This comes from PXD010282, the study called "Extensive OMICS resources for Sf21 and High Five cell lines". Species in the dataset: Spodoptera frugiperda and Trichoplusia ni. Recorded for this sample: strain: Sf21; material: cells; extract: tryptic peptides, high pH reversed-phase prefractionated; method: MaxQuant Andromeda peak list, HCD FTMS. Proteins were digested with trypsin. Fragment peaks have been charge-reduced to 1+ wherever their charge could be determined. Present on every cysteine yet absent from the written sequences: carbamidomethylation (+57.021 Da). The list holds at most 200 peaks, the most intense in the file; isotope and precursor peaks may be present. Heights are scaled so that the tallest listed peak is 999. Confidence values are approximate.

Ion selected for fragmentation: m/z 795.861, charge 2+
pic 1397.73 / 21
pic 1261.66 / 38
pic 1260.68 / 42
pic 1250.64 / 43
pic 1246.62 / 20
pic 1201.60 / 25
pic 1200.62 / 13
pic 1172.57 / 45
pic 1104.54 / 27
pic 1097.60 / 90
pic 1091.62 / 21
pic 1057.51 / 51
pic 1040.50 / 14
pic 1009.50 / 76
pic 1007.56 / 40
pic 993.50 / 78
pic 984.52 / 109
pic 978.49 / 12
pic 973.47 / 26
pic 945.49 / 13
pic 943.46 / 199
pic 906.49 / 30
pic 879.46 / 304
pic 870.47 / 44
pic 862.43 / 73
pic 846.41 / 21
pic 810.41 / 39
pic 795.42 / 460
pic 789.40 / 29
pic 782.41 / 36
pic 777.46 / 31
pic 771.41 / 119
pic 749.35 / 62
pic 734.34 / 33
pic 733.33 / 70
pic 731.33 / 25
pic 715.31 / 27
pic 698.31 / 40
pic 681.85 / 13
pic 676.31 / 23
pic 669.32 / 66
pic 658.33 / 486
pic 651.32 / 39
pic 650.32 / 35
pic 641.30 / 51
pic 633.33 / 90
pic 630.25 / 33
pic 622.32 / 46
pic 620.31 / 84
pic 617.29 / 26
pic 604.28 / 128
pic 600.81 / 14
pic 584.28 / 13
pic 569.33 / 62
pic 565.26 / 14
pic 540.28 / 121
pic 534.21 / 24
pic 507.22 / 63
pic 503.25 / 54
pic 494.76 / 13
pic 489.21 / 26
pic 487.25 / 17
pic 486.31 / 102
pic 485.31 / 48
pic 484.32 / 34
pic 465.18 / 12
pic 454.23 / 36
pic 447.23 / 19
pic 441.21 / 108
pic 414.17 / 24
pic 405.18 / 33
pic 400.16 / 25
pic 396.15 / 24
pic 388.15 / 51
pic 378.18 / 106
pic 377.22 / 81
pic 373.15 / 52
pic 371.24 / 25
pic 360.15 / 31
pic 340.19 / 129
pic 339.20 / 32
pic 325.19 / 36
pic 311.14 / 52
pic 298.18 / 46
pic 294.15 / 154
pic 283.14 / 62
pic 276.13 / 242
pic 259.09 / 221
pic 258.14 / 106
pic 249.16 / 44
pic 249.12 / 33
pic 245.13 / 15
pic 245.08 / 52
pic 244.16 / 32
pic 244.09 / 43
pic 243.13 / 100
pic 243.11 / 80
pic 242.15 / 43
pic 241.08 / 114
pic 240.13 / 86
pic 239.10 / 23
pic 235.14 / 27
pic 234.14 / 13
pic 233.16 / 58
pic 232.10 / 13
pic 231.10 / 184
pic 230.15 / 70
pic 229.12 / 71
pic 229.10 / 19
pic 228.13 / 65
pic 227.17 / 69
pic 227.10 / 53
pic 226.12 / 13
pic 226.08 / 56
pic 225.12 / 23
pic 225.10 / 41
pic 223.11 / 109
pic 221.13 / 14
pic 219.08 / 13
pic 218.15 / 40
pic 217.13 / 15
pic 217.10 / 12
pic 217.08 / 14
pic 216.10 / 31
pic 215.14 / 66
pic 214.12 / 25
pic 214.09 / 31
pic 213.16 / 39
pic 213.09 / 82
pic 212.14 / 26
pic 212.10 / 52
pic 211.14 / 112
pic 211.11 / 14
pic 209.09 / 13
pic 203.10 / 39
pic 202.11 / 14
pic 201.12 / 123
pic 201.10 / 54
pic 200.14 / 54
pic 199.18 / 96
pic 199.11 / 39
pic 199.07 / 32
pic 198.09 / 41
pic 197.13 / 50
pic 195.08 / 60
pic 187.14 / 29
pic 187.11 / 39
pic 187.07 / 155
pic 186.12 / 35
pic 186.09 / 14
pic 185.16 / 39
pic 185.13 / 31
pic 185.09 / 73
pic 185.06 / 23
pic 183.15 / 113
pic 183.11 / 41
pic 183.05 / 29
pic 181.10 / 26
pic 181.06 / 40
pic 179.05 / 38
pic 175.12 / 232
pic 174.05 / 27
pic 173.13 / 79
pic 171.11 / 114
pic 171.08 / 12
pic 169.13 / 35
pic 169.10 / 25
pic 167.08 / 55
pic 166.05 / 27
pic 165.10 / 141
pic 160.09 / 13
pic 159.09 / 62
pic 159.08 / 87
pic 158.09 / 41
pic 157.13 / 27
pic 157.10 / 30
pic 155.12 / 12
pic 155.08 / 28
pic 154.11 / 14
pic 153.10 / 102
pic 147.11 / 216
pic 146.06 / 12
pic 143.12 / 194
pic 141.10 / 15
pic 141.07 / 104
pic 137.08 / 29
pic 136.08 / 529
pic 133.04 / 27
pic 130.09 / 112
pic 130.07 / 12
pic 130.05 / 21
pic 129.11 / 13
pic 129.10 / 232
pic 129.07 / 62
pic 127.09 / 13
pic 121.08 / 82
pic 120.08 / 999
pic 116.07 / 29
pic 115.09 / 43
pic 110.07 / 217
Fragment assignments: 120.08 (imm. F); 121.08 (imm. F 13C); 129.10 (y1-H2O); 130.09 (y1-NH3); 136.08 (imm. Y); 137.08 (imm. Y 13C); 147.11 (y1); 230.15 (y2-CH4SO); 231.10 (a2); 232.10 (a2 13C); 241.08 (b2-H2O); 259.09 (b2); 294.15 (y2); 325.19 (internal NPL); 340.19 (internal PLE); 377.22 (y3-CH4SO); 388.15 (b3-H2O); 405.18 (internal EFQ); 441.21 (y3); 454.23 (internal NPLE); 503.25 (internal PLEY); 534.21 (b4); 540.28 (y4-CH4SO); 584.28 (y9-H2O++); 604.28 (y4); 630.25 (b5-H2O); 650.32 (internal PLEYF); 669.32 (y5-CH4SO); 715.31 (y5-H2O); 731.33 (y11++); 733.33 (y5); 782.41 (y6-CH4SO); 846.41 (y6); 879.46 (y7-CH4SO); 943.46 (y7); 993.50 (y8-CH4SO); 1057.51 (y8)
Plausible peptides:
  EEFQNPLEYFM[Oxidation]K [high]
Modifications: oxidation on M11; Calculated monoisotopic mass: 1589.7072 Da; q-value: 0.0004; Measured neutral mass: 1589.707 Da; Residues the ladder does not order: F3-Q4